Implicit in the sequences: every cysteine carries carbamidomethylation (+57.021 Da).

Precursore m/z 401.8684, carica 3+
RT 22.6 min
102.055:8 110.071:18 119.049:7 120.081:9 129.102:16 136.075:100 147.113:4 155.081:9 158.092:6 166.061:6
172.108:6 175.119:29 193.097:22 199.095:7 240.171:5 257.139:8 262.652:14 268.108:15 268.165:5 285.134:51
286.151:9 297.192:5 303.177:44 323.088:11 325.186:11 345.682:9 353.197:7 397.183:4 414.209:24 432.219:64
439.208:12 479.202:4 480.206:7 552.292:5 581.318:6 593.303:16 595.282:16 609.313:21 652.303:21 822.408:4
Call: FHPGLGYEQR (confidence 0.99)
Monoisotopic mass: 1202.5833 Da | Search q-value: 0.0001 | Species: Homo sapiens | Stretches of unproven order: F1-H2
Ions assigned:
* 136.075 = imm Y
* 432.219 = y3
* 285.134 = b2
* 303.177 = y2
* 175.119 = y1
* 414.209 = y3-H2O
* 652.303 = y5
* 609.313 = b6
* 110.071 = imm H
* 595.282 = y4
* 439.208 = b4
* 325.186 = int PGLG
* 286.151 = y2-NH3
* 120.081 = imm F
* 155.081 = int PG
* 257.139 = a2
* 102.055 = imm E
* 581.318 = a6
* 158.092 = y1-NH3
* 268.165 = int PGL
* 552.292 = b5
* 822.408 = y7

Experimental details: The sample was prepared from Homo sapiens. Sample details: material: right atrium biopsy; clinical group: mitral valve regurgitation; fraction: 4. Digested with trypsin. Fragmentation was carried out by HCD, with Q Exactive as the instrument.